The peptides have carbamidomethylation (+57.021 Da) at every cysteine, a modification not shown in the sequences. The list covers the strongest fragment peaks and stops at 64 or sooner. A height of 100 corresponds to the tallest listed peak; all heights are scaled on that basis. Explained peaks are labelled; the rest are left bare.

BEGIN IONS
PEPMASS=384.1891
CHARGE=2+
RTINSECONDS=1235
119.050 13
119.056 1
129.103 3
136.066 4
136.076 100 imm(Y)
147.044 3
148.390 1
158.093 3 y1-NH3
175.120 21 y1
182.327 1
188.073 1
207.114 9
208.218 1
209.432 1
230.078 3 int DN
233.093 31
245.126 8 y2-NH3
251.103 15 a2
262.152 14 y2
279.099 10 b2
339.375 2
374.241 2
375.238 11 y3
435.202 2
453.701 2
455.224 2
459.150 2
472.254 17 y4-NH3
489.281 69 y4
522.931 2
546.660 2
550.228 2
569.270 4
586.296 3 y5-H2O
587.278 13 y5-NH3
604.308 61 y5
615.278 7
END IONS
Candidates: {"YDNLSR": "98%"}
Mods: none | Mass error: +3.5 ppm | Cleavages seen: 5 of 5 | Neutral mass: 766.364 Da | Order not fixed by the main ion series: none

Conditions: Sample from Homo sapiens. Protein cleavage by trypsin. Frag. method: HCD.